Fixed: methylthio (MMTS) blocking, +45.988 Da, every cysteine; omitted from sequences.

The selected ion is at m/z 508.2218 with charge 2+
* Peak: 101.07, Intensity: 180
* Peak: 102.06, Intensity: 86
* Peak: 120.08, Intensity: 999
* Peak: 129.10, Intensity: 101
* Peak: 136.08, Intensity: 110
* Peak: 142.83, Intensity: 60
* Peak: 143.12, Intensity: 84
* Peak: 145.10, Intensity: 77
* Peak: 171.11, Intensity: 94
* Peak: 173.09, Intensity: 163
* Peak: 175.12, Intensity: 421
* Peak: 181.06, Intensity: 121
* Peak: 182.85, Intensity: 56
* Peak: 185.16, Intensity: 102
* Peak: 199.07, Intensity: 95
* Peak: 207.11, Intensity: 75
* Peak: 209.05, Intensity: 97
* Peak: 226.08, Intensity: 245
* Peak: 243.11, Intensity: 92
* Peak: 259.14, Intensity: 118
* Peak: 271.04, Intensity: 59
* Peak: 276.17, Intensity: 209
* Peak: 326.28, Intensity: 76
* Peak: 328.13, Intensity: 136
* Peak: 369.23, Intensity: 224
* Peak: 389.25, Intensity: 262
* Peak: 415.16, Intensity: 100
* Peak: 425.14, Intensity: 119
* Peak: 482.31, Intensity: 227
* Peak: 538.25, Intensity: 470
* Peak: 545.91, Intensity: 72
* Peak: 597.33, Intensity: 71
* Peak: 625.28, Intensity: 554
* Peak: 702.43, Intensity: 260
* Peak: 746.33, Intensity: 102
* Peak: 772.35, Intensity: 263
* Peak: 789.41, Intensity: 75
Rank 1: ENFSCLTR
Estimated probability: 99%
Molecular formula: C41H66N12O14S2; Error: +2.7 ppm; Share of listed intensity explained: 55%; Organism: Homo sapiens; Order not fixed by the main ion series: E1-N2
Fragment ions:
y1 175.12
y2 276.17
y3 389.25
y4 538.25
y5 625.28
y6 772.35
y2-NH3 259.14
b2-H2O 226.08
a1 102.06
Imm-F 120.08

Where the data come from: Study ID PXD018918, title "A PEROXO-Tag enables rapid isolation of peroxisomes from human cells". The sample originates from Homo sapiens. Experimental condition: strain: HEK293T; material: whole-cell lysate; extract: none (whole-cell digest); pool: Control-PEROXO and HA-PEROXO cells combined, high pH fractionated. Proteins were digested with trypsin. MS/MS acquired on Q Exactive HF-X.